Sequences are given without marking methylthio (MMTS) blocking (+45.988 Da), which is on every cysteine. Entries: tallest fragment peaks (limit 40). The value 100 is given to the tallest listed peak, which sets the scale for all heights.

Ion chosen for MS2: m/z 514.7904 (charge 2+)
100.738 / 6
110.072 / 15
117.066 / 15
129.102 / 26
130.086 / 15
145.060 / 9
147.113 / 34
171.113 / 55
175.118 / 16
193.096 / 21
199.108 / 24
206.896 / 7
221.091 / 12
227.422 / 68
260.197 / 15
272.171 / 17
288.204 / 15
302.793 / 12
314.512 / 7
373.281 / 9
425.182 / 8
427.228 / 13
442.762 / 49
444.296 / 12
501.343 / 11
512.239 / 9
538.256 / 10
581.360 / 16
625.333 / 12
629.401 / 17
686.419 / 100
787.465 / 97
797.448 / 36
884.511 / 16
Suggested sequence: GSPTGGAQLLK
Match probability: 0.99
PTMs: none
Molecular formula: C44H77N13O15
Precursor error: +0.0 ppm
Matched intensity: 61%
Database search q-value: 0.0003
Neutral mass: 1027.566 Da
Residues the ladder does not order: G1-S2, G6-A7
Assignments: 147.113 (y_1); 260.197 (y_2); 373.281 (y_3); 501.343 (y_4); 629.401 (y_6); 686.419 (y_7); 787.465 (y_8); 884.511 (y_9); 442.762 (y_9²⁺); 145.060 (b_2); 129.102 (y_1-H2O); 130.086 (y_1-NH3); 117.066 (a_2); 171.113 (internal PT-CO); 199.108 (internal PT)

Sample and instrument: Sample: Homo sapiens. Enzyme used for proteolysis: trypsin. The mass spectrometer was Q Exactive HF-X.